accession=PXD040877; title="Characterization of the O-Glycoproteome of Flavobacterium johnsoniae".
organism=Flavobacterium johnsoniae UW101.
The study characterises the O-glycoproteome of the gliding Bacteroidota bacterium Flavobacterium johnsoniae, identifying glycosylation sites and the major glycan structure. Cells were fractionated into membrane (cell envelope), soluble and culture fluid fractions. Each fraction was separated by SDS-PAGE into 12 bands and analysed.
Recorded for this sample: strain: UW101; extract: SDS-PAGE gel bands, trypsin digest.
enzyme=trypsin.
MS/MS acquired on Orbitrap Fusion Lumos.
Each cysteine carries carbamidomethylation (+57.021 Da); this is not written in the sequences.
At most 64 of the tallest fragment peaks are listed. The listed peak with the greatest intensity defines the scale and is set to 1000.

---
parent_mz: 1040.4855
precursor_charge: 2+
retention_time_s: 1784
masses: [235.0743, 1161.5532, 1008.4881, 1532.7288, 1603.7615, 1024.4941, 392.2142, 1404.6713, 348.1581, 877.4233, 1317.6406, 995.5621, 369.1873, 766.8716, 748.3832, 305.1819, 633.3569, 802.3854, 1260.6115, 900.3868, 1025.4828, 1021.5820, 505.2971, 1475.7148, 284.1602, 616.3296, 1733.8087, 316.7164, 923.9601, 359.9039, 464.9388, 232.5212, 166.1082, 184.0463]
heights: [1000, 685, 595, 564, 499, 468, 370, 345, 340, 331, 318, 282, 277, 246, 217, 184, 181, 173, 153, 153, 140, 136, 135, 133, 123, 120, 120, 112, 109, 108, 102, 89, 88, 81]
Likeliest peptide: SM(+15.99)IEAGASGVHFEDQLSSAK, 0.99
Formula: C87H138N24O33S | Calculated mass: 2078.9579 Da | Error: -0.7 ppm | Intensity explained: 80% | Backbone bonds with an ion: 16 of 19 | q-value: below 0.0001 | Source protein: Isocitrate lyase (Fjoh_1739, A5FJ46)
What each peak is: [(305.1819, "y3"), (392.2142, "y4"), (505.2971, "y5"), (633.3569, "y6"), (748.3832, "y7"), (877.4233, "y8"), (1024.4941, "y9"), (1161.5532, "y10"), (1260.6115, "y11"), (1317.6406, "y12"), (1404.6713, "y13"), (1475.7148, "y14"), (1532.7288, "y15"), (766.8716, "y15^2"), (1603.7615, "y16"), (802.3854, "y16^2"), (235.0743, "b2"), (348.1581, "b3"), (616.3296, "y6-17"), (284.1602, "b3-64"), (1008.4881, "precursor-64^2")]